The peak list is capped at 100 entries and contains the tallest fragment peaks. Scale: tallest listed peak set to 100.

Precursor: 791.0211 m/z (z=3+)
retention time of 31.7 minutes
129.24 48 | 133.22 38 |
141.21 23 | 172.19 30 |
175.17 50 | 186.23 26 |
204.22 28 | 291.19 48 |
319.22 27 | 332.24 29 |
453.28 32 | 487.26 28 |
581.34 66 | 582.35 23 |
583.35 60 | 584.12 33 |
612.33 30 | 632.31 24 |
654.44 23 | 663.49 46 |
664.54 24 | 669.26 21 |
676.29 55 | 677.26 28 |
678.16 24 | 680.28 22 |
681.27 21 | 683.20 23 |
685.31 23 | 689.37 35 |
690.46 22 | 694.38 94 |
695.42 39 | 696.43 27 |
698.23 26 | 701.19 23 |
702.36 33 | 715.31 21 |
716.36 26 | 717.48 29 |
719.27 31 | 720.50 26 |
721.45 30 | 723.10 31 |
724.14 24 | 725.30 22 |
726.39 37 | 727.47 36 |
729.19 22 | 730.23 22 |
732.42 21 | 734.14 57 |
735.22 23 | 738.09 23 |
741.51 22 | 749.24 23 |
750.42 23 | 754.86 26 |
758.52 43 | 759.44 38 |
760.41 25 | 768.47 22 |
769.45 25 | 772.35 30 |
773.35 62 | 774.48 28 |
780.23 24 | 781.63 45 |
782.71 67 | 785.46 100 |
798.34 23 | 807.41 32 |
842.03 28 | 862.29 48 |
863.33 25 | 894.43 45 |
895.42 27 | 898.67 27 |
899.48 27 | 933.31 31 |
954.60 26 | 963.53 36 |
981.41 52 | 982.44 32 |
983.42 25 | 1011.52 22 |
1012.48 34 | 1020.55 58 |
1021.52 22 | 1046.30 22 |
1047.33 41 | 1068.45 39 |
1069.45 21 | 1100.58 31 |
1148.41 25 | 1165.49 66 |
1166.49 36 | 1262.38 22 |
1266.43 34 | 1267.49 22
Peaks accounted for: [(172.19, "b2"), (175.17, "y1"), (453.28, "y3"), (581.34, "y4"), (582.35, "y4 M+1"), (583.35, "y10^2+"), (663.49, "y11^2+"), (694.38, "y5"), (695.42, "y5 M+1"), (730.23, "b13-18^2+"), (734.14, "y18^3+"), (782.71, "b14^2+"), (807.41, "y6"), (842.03, "y14^2+"), (894.43, "y7"), (895.42, "y7 M+1"), (963.53, "y16^2+"), (981.41, "y8"), (982.44, "y8 M+1"), (1020.55, "y17^2+"), (1046.30, "b9"), (1068.45, "y9"), (1069.45, "y9 M+1"), (1100.58, "y18^2+"), (1165.49, "y10"), (1166.49, "y10 M+1")]
Proposed peptides:
- GNC(cam)NENNKDC(cam)PSSSIIKYDR: 0.99
Chemical formula: C94H151N31O37S2; Calculated monoisotopic mass: 2370.0329 Da; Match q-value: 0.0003; Observed mass: 2370.041 Da; Stretches of unproven order: G1-N2, E5-N6, N7-D9, Y18-D19

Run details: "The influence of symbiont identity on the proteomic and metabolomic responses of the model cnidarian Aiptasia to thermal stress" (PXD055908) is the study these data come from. Material from Exaiptasia diaphana was analysed. Experimental condition: material: host tissue fraction (symbionts removed). Cleaved with trypsin. Precursors were fragmented using HCD; instrument: Orbitrap Fusion Lumos. The fragment scans are low resolution (about ±0.5 m/z).